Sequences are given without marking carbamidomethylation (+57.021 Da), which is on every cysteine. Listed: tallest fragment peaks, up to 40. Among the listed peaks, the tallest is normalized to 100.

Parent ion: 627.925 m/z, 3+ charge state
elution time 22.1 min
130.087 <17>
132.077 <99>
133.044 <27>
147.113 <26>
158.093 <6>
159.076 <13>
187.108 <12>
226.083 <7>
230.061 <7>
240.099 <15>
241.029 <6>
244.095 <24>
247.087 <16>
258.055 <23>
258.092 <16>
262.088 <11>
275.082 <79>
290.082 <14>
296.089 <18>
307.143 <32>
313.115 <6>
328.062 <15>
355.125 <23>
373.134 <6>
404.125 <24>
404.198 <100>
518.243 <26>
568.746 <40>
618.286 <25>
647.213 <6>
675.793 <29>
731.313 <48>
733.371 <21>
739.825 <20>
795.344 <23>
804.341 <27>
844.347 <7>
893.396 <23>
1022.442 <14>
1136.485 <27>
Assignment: NCEQDVNECSKNPCK (confidence 99%)
Chemical formula: C71H116N24O30S3 | Calculated monoisotopic mass: 1880.7451 Da | Cleavages seen: 12 of 14 | Observed mass: 1880.753 Da | Order not shown by the fragments: N1-C2, S10-K11
Fragment ions: 130.087 y1-NH3 | 133.044 imm(C(cam)) | 147.113 y1 | 244.095 internal QD | 247.087 a2 | 258.055 b2-NH3 | 258.092 internal PC | 262.088 internal CE-CO | 275.082 b2 | 290.082 internal CE | 307.143 y2 | 355.125 internal EQD-H2O | 373.134 internal EQD | 404.125 b3 | 404.198 y3 | 518.243 y4 | 568.746 y9 2+ | 618.286 y10 2+ | 647.213 b5 | 675.793 y11 2+ | 731.313 y12-NH3 2+ | 733.371 y6 | 739.825 y12 2+ | 795.344 y13-H2O 2+ | 804.341 y13 2+ | 893.396 y7 | 1022.442 y8 | 1136.485 y9

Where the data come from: Material from Nematostella vectensis was analysed. Digestion of the proteins employed trypsin. Fragmentation was carried out by HCD, with Q Exactive as the instrument.